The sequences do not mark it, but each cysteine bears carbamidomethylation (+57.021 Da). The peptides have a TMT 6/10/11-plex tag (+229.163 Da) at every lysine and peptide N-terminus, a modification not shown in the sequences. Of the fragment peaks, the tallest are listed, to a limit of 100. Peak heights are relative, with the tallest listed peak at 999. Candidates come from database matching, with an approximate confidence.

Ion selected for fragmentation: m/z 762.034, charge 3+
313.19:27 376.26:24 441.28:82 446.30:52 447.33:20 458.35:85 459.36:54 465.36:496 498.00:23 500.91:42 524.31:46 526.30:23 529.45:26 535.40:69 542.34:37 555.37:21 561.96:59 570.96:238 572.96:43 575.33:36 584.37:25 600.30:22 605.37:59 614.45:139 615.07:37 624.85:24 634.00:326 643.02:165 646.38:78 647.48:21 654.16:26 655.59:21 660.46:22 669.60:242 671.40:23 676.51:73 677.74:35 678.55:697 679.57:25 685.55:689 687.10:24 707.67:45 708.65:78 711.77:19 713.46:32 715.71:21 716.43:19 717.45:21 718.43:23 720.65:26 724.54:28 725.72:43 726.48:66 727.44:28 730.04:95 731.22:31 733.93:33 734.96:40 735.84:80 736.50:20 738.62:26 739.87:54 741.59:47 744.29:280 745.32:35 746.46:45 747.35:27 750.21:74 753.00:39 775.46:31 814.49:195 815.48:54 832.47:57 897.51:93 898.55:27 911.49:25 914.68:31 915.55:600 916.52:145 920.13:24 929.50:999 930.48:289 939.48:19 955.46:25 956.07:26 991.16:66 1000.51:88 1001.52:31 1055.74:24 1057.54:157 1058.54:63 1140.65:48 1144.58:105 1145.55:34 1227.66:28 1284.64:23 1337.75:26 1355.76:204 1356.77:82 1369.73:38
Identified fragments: y4 at 446.30; y5 +E at 575.33; y6 +A at 646.38; y7 +E at 775.46; y8 +G at 832.47; y9 +P at 929.50; y9++ at 465.36; y10 +A at 1000.51; y11 +G at 1057.54; y11++ at 529.45; y12 +S at 1144.58; y12++ at 572.96; y15 +PGA at 1369.73; y15++ at 685.55; b4 at 614.45; b6 +AE at 814.49; b7 +T at 915.55; b7++ at 458.35; b10 +PGA at 1140.65; b10++ at 570.96; b11 +S at 1227.66; b12 +G at 1284.64; b12++ at 643.02; b13 +A at 1355.76; b13++ at 678.55; b7-H2O at 897.51; b12-H2O++ at 634.00; b13-H2O at 1337.75; b13-H2O++ at 669.60; y4 isotope at 447.33; y6 isotope at 647.48; b7-H2O isotope at 898.55; b7 isotope at 916.52; y9 isotope at 930.48; y10 isotope at 1001.52; y11 isotope at 1058.54; y12 isotope at 1145.55; b13 isotope at 1356.77
Assignment: TGPEAETPGASGAPGEAEAAER (confidence 0.99)
Modified residues: only the fixed ones
Formula: C91[13C]4H151N26[15N]O38
Calculated monoisotopic mass: 2283.0818 Da
Backbone bonds with an ion: 12 of 21
Taxon: Mus musculus
Precursor neutral mass: 2283.080 Da
Residues the ladder does not order: T1-E4, A5-E6, P8-A10, A19-R22

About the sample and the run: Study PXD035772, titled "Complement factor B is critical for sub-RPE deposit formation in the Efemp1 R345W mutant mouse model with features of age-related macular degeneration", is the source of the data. The sample originates from Mus musculus. Cleavage enzyme: trypsin. Instrument = Orbitrap Fusion Lumos; fragmentation = CID. MS2 resolution: low (0.5 m/z tolerance).